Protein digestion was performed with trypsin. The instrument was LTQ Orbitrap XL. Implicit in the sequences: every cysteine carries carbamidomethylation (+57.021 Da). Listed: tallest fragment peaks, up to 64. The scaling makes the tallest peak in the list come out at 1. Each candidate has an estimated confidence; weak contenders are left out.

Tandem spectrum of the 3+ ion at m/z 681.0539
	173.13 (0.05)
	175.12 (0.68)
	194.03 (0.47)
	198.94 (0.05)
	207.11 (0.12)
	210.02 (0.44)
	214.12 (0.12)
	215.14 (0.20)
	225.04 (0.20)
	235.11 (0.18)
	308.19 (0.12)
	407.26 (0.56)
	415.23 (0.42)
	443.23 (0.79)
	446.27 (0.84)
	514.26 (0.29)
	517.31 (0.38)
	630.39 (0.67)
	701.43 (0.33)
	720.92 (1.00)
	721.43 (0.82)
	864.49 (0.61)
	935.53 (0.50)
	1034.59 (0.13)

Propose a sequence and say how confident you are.
1) [Gln->pyro-Glu]-QAFLASPPLVVAYAIAGTIR | 99%

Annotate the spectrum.
y14++ (720.92), y4 (446.27), b4 (443.23), y1 (175.12), y6 (630.39), y8 (864.49), internal PPLV (407.26), y9 (935.53), a4 (415.23), y5 (517.31), y7 (701.43), b5 (514.26), internal TI (215.14), internal AY (235.11), y10 (1034.59), internal AY-CO (207.11), internal PPL (308.19)

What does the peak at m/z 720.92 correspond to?
Identity of m/z 720.92: y14++ - the last 14 residues (PPLVVAYAIAGTIR), charge 2+.

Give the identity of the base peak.
m/z 720.92 corresponds to y14++, i.e. the last 14 residues (PPLVVAYAIAGTIR), charge 2+.